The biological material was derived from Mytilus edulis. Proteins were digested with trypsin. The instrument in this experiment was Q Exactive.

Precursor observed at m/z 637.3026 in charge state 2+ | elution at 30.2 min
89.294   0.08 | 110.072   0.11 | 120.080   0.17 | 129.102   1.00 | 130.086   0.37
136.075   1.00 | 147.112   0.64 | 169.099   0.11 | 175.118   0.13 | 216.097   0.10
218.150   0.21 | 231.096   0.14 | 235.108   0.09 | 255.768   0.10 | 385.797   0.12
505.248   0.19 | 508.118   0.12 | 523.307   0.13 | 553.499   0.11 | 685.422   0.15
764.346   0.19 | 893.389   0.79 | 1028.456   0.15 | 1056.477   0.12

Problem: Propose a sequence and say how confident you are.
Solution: RAYNMQEYAK - 0.99

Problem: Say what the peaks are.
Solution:
m/z 147.112: y(1)
m/z 218.150: y(2)
m/z 505.248: b(4)
m/z 764.346: b(6)
m/z 893.389: b(7)
m/z 129.102: y(1)-H2O
m/z 130.086: y(1)-NH3
m/z 1028.456: y(8)-H2O
m/z 235.108: internal AY
m/z 136.075: immonium Y

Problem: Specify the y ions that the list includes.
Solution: y1 and y2.

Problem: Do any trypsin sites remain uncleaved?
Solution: The enzyme failed to cut after R1, giving a count of 1.

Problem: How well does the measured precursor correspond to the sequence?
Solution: By calculation the m/z is 637.3033, which means an error of -1.1 ppm.